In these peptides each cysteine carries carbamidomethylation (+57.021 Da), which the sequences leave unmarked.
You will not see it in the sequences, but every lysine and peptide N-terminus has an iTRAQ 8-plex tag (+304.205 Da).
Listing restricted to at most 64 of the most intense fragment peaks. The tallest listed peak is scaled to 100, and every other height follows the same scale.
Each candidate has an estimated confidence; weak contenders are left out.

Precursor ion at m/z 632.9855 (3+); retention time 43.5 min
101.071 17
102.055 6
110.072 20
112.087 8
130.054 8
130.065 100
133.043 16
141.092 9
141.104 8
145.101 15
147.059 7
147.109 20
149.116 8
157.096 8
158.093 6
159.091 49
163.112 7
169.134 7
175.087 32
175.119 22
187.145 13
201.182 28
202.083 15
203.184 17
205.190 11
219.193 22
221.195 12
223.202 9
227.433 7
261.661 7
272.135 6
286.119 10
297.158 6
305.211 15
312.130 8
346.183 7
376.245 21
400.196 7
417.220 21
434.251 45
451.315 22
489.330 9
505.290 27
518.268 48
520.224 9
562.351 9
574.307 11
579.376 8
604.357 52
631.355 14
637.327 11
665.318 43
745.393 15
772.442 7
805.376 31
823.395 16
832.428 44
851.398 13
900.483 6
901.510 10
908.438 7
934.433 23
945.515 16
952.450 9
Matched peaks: 175.119 [y1 +R], 346.183 [y3 +GN], 417.220 [y4 +A], 518.268 [y5 +T], 631.355 [y6 +I], 745.393 [y7 +N], 832.428 [y8 +S], 945.515 [y9 +I], 434.251 [b1 +E], 505.290 [b2 +A], 665.318 [b3 +C], 851.398 [b4 +W], 952.450 [b5 +T], 158.093 [y1-NH3], 272.135 [y2-NH3], 400.196 [y4-NH3], 934.433 [b5-H2O], 637.327 [a3], 102.055 [imm(E)], 112.087 [imm(R-NH3)], 133.043 [imm(C(cam))], 159.091 [imm(W)], 305.211 [intact tag]
Assignment: EACWTISNITAGNR
How sure: 99%
Mass error: -6.3 ppm; Explained intensity: 42%; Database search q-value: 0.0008; Measured neutral mass: 1895.935 Da

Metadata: The sample analysed here came from Capra hircus. Proteins were subjected to digestion with trypsin. Instrument | Q Exactive HF.